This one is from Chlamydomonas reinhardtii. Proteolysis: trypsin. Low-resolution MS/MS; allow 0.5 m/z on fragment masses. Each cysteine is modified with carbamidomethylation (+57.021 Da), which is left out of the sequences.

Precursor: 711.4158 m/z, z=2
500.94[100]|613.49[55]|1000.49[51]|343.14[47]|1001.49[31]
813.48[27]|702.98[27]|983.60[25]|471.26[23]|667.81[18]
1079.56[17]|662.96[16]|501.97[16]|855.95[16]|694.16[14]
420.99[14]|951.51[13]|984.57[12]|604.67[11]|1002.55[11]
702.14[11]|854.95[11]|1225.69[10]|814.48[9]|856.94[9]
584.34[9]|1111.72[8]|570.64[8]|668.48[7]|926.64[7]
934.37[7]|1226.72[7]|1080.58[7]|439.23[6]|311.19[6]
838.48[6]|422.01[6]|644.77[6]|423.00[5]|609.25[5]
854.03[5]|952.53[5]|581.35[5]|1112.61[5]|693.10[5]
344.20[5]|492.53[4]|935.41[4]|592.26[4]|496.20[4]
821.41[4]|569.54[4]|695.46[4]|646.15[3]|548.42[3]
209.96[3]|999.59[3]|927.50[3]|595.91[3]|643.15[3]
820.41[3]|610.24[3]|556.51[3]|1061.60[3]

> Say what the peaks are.
311.19 b3
343.14 y3
439.23 b4
471.26 y4
496.20 b5
556.51 y10(2+)
581.35 a6
584.34 y5
592.26 b6-NH3
609.25 b6
613.49 y11(2+)
662.96 y12(2+)
695.46 y6-NH3
813.48 y7
814.48 y7+i
820.41 b8-H2O
821.41 b8-NH3
838.48 b8
926.64 y8
927.50 y8+i
951.51 b9
952.53 b9+i
983.60 y9
984.57 y9+i
1061.60 b10-H2O
1079.56 b10
1080.58 b10+i
1111.72 y10
1112.61 y10+i
1225.69 y11
1226.72 y11+i

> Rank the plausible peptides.
PVNQGITQLKPAR 0.99

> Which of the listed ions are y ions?
y3, y4, y5, y7, y8, y9, y10, y11 and y12.